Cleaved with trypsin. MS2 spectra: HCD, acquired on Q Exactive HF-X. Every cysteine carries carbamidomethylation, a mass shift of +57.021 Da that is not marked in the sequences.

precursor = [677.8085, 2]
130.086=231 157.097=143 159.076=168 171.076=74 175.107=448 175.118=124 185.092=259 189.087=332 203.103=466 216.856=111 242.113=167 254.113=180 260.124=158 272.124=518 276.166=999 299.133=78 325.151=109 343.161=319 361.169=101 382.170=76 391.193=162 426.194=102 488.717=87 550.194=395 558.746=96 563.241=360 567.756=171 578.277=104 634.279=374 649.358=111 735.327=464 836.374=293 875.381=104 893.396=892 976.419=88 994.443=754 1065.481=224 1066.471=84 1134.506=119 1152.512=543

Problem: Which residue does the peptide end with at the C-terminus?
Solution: Arginine, symbol R.

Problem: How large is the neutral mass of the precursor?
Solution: 1353.602 Da. Working: subtract the proton mass 1.00728 from the m/z, then multiply by 2.

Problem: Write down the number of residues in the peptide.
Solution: Number of residues: 14.

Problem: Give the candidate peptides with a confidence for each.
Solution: TTSATGTTAGDDTR, 0.99

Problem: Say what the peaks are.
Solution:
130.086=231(?) 157.097=143(?) 159.076=168(internal SA) 171.076=74(internal TS-H2O) 175.107=448(a2) 175.118=124(y1) 185.092=259(b2-H2O) 189.087=332(internal TS) 203.103=466(b2) 216.856=111(?) 242.113=167(internal TSA-H2O) 254.113=180(?) 260.124=158(internal TSA) 272.124=518(b3-H2O) 276.166=999(y2) 299.133=78(?) 325.151=109(?) 343.161=319(b4-H2O) 361.169=101(b4) 382.170=76(?) 391.193=162(y3) 426.194=102(?) 488.717=87(y10-H2O²⁺) 550.194=395(?) 558.746=96(?) 563.241=360(y5) 567.756=171(y12-H2O²⁺) 578.277=104(?) 634.279=374(y6) 649.358=111(?) 735.327=464(y7) 836.374=293(y8) 875.381=104(y9-H2O) 893.396=892(y9) 976.419=88(?) 994.443=754(y10) 1065.481=224(y11) 1066.471=84(?) 1134.506=119(y12-H2O) 1152.512=543(y12)

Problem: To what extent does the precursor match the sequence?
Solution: With a calculated m/z of 677.8077, the error comes to +1.2 ppm.

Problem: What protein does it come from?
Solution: Ethanolamine-P-transferase GPI11/PIG-F, involved in glycosylphosphatidylinositol anchor biosynthesis (A0A0F7SK22), residues 21 to 34.